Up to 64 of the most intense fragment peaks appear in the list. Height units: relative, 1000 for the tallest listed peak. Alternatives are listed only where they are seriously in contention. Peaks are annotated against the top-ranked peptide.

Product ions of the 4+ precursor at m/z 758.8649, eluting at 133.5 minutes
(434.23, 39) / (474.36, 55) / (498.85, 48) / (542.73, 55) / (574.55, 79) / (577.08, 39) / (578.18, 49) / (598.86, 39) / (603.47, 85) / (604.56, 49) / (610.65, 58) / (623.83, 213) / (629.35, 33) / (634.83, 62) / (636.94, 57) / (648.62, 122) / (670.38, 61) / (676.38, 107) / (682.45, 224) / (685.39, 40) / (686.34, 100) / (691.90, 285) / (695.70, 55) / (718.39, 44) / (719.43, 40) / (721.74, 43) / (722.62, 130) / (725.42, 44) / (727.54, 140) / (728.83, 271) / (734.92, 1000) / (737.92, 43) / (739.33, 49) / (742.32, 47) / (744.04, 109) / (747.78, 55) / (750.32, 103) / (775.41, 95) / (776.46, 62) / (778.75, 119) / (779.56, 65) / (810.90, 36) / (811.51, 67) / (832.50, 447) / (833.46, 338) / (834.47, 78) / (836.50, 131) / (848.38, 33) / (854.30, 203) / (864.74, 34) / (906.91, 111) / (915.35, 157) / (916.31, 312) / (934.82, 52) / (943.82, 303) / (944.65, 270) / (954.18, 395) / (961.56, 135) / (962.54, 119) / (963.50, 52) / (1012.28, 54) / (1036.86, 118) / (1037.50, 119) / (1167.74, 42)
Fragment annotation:
474.36	y3
603.47	y4
648.62	b9++
718.39	y5
739.33	y13++
775.41	y6
778.75	b11++
832.50	y7
915.35	b14++
943.82	b15++
961.56	y8
1036.86	b16++
Putative peptide: [+229.1629]-HVTENRDDVFLDGTGWEGGDEWIR (99%)
Modifications: a TMT 6/10/11-plex tag on the N-terminus
Chemical formula: C130[13C]4H195N36[15N]O44
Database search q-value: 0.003
Protein match: Late secretory pathway protein AVL9 homolog (AVL9, Q8NBF6)
Position in protein: 483-506

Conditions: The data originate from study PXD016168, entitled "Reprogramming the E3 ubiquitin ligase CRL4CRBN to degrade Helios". Sample organism: Homo sapiens. Experimental condition: run type: fraction series; strain: Jurkat; material: cells; health: T-cell acute lymphoblastic leukemia cell line; time: 4 hours; tmt channels: vehicle (DMSO) x3, ALV1 1 µM, ALV2 1 µM; fraction: 12. The peptides come from proteins digested with trypsin. Instrument used: Orbitrap Fusion Lumos. Fragmentation used: CID. MS2 resolution: low (0.5 m/z tolerance).